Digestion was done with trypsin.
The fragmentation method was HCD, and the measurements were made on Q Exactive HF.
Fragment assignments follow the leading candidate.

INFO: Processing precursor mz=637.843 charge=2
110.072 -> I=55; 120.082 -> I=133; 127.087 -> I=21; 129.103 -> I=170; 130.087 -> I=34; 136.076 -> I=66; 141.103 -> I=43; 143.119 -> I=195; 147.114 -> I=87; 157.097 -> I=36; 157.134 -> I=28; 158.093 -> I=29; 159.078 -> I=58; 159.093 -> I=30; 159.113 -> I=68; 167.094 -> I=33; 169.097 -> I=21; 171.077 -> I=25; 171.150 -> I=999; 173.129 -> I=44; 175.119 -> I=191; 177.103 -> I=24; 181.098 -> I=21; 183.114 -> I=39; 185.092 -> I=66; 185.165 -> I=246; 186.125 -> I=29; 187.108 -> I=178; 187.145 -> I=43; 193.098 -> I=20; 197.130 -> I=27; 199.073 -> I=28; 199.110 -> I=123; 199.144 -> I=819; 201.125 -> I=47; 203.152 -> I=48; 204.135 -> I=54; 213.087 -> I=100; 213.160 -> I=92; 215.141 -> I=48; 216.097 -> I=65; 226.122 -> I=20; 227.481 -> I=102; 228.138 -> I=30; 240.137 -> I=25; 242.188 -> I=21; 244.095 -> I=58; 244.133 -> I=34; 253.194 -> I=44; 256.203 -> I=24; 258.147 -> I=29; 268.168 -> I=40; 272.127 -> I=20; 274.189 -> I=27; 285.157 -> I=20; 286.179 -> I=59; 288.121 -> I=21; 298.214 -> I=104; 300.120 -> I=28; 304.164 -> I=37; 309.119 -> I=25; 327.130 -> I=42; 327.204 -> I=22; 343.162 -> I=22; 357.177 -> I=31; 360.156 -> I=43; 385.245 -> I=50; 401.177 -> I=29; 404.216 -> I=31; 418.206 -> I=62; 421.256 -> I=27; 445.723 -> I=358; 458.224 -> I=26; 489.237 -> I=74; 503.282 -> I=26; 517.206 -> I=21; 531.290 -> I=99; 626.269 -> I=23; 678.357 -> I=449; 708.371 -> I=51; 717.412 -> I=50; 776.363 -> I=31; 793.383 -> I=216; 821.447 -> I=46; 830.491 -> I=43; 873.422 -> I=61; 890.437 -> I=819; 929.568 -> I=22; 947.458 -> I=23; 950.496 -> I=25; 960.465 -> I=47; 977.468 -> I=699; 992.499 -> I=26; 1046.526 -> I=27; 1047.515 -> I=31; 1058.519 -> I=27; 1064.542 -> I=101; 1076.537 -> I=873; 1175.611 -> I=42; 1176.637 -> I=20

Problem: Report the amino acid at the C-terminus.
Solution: Arginine (R)

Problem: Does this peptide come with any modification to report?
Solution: No modifications to list.

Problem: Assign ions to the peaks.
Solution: 120.082 immonium F; 157.097 internal SP-CO; 158.093 y1-NH3; 159.113 internal VS-CO; 169.097 internal VS-H2O; 171.150 a2; 175.119 y1; 185.092 internal SP; 187.108 internal VS; 199.144 b2; 213.087 internal PD; 216.097 internal NE-CO; 244.095 internal NE; 268.168 internal VVS-H2O; 286.179 internal VVS; 298.214 b3; 300.120 internal SPD; 304.164 y2; 357.177 internal INE; 360.156 internal PDF; 385.245 b4; 401.177 y3-NH3; 418.206 y3; 445.723 y7(2+); 489.237 y8(2+); 531.290 y4; 678.357 y5; 776.363 y6-NH3; 793.383 y6; 890.437 y7; 977.468 y8; 1058.519 y9-H2O; 1076.537 y9; 1175.611 y10

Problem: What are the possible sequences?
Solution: VVVSPDFINER (99%)

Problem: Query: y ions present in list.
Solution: y1, y2, y3, y4, y5, y6, y7, y8, y9 and y10.

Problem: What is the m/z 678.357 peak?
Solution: Peak m/z 678.357 -> y5: the last 5 residues (FINER), charge 1+.

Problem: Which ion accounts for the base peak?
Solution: The peak at m/z 171.150 is the ion a2, which here means the first 2 residues (VV), charge 1+, minus CO.

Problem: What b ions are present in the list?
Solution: b2, b3 and b4.